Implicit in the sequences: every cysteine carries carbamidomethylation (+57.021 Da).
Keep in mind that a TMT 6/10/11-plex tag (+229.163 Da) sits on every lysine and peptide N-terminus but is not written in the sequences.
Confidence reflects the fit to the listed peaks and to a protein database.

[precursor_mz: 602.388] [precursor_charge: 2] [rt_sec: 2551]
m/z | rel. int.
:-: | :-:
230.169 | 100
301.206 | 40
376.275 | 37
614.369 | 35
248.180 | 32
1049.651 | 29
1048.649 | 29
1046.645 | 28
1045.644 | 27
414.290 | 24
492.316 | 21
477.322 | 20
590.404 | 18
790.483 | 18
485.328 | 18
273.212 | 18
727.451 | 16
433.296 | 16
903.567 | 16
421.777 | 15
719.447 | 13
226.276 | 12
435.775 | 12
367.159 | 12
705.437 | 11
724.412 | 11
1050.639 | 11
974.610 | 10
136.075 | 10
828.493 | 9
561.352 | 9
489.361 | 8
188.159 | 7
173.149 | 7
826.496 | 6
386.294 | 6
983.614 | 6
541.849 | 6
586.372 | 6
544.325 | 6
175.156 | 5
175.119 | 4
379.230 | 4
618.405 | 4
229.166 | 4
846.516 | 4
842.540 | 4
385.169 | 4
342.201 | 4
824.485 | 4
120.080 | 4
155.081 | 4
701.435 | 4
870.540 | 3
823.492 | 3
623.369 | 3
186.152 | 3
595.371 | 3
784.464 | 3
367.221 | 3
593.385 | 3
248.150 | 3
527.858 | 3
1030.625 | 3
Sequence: ALAELTK (confident, 99%)
Modified residues: only the fixed ones
Chemical formula: C49[13C]8H100N10[15N]2O15
Share of listed intensity explained: 49%
Cleavages seen: 6 of 6
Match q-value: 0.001
Observed mass: 1202.761 Da
Residues whose order the peaks leave open: none
Annotated peaks: 230.169: whole tag | 273.212: a(1) | 301.206: b(1) | 376.275: y(1) | 386.294: a(2) | 414.290: b(2) | 477.322: y(2) | 485.328: b(3) | 586.372: a(4) | 590.404: y(3) | 593.385: prec-H2O++ | 614.369: b(4) | 701.435: y(4)-H2O | 719.447: y(4) | 727.451: b(5) | 790.483: y(5) | 828.493: b(6) | 903.567: y(6)

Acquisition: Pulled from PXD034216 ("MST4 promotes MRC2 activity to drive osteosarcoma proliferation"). This sample is of Homo sapiens origin. The sample: strain: SaOS-2; material: osteosarcoma cells; tmt mix: MST4 overexpression and empty vector control, three replicates each. Peptides were produced with trypsin as the protease. Instrument: Orbitrap Fusion (fragmentation by HCD).